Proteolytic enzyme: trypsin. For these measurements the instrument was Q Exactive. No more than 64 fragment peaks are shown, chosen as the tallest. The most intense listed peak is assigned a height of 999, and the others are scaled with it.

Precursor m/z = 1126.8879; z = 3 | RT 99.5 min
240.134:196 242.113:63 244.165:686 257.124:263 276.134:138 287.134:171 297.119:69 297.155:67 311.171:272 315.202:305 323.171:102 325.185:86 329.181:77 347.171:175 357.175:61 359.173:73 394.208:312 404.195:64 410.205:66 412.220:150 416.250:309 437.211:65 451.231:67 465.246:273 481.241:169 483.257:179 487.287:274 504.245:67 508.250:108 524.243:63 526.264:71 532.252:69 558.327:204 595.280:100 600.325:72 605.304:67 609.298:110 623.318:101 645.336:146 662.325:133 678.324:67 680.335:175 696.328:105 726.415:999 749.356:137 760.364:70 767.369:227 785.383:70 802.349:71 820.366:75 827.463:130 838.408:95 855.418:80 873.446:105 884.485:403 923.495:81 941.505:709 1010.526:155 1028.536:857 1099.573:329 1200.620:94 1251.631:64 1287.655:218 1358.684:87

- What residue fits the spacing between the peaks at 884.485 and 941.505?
  It works out to 57.020, which fits glycine (G) (residue mass 57.021).

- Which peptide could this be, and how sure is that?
  GQAFQIDISDMSASALGISQASTASGGTPAAATAPK [0.99]

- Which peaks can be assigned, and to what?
    240.134 internal-PAA
  244.165 y2
  257.124 b3
  276.134 internal-FQ
  287.134 internal-SQA
  311.171 internal-PAAA
  315.202 y3
  329.181 internal-ISQ
  347.171 internal-QAF
  357.175 internal-QID
  404.195 b4
  412.220 internal-PAAAT
  416.250 y4
  483.257 internal-PAAATA
  487.287 y5
  504.245 internal-FQID
  532.252 b5
  558.327 y6
  645.336 b6
  726.415 y8
  760.364 b7
  827.463 y9
  873.446 b8
  884.485 y10
  923.495 y11-H2O
  941.505 y11
  1010.526 y12-H2O
  1028.536 y12
  1099.573 y13
  1200.620 y14
  1287.655 y15
  1358.684 y16

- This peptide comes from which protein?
  Flagellin (BG04_3376, A0A0B6A9C8), residues 297 to 332.